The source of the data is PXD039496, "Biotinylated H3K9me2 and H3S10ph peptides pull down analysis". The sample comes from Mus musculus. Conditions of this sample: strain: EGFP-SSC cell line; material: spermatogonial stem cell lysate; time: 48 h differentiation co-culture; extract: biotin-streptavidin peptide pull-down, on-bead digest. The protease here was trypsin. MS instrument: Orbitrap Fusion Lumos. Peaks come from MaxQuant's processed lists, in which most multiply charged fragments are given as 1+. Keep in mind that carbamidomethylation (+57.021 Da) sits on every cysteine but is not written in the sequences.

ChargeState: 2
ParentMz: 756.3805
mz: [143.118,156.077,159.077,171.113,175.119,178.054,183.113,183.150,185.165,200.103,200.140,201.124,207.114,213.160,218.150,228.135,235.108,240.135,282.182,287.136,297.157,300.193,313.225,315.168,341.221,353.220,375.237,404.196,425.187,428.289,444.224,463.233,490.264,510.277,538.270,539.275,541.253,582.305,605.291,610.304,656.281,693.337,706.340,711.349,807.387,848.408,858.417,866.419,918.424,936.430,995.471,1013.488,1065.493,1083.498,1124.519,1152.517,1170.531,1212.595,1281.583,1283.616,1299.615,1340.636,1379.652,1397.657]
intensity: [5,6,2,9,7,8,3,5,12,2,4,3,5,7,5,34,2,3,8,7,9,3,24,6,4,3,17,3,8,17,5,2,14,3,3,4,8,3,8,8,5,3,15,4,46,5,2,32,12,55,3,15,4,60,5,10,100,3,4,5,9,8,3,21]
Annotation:
* 156.08 = y1
* 404.20 = y3
* 541.25 = y4
* 656.28 = y5
* 866.42 = y7
* 1013.49 = y8
* 1299.62 = y11
* 213.16 = b2
* 300.19 = b3
* 848.41 = y7-H2O
* 995.47 = y8-H2O
* 1124.52 = y9-NH3
* 282.18 = b3-H2O
* 353.22 = b4-H2O
* 185.17 = a2
Rank 1: LVSAQFPIDHFTH, probable
Modifications: none | Formula: C71H102N18O19 | Theoretical neutral mass: 1510.7569 Da | From protein: Putative helicase MOV-10 (Mov10, P23249) | Residues whose order the peaks leave open: L1-V2, A4-Q5, P7-I8, F11-T12